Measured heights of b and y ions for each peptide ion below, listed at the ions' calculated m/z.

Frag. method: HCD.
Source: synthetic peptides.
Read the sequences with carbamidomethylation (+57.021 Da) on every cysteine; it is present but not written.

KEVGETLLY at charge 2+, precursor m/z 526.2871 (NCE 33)
(182.0812 999) [y1] | (258.1448 40) [b2] | (295.1652 270) [y2] | (357.2133 70) [b3] | (414.2347 20) [b4] | (543.2773 120) [b5] | (644.3250 350) [b6] | (757.4091 999) [b7] | (870.4931 370) [b8]

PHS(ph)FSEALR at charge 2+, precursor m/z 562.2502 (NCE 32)
(175.1190 160) [y1] | (235.1190 999) [b2] | (288.2030 30) [y2] | (359.2401 100) [y3] | (402.1173 60) [b3] | (488.2827 50) [y4] | (513.7239 899) [y8++] | (575.3148 210) [y5] | (722.3832 400) [y6] | (765.2604 10) [b6]
(836.2975 20) [b7] | (889.3815 270) [y7] | (949.3815 10) [b8]

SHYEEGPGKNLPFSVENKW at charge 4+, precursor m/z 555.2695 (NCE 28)
(205.0972 70) [y1] | (225.0982 180) [b2] | (333.1921 80) [y2] | (338.1767 110) [y5++] | (381.6927 40) [y6++] | (388.1616 50) [b3] | (437.2106 50) [b12+++] | (447.2350 140) [y3] | (493.2223 60) [b9++] | (503.7533 30) [y8++]
(505.9367 20) [y13+++] | (515.2440 60) [b14+++] | (517.2042 60) [b4] | (550.2438 290) [b10++] | (576.2776 420) [y4] | (606.7858 999) [b11++] | (646.2467 100) [b5] | (655.3122 110) [b12++] | (675.3461 190) [y5] | (703.2682 100) [b6]
(728.8464 180) [b13++] | (762.3781 300) [y6] | (772.3624 130) [b14++] | (821.8966 20) [b15++] | (857.3424 30) [b8] | (886.4179 10) [b16++] | (909.4465 50) [y7] | (985.4374 20) [b9] | (1212.5643 20) [b11]

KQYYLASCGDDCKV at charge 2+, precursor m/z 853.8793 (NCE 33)
(246.1812 593) [y2] | (257.1608 406) [b2] | (406.2119 999) [y3] | (420.2242 437) [b3] | (521.2388 343) [y4] | (583.2875 375) [b4] | (636.2657 125) [y5] | (693.2872 406) [y6] | (696.3715 437) [b5] | (767.4086 343) [b6]
(795.3398 31) [b13++] | (853.3179 375) [y7] | (940.3499 749) [y8] | (1011.3870 780) [y9] | (1014.4713 62) [b8] | (1124.4711 500) [y10] | (1186.5198 125) [b10] | (1287.5344 312) [y11] | (1301.5466 187) [b11] | (1450.5978 250) [y12]
(1461.5773 62) [b12]

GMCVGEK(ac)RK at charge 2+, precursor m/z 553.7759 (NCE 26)
(147.1128 50) [y1] | (189.0692 100) [b2] | (303.2139 40) [y2] | (330.1954 20) [y5++] | (349.0999 509) [b3] | (379.7296 40) [y6++] | (448.1683 40) [b4] | (459.7449 999) [y7++] | (473.3195 140) [y3] | (480.7231 10) [b8++]
(525.2651 130) [y8++] | (602.3621 70) [y4] | (634.2324 20) [b6] | (659.3835 879) [y5] | (758.4519 400) [y6] | (918.4825 290) [y7] | (960.4390 50) [b8]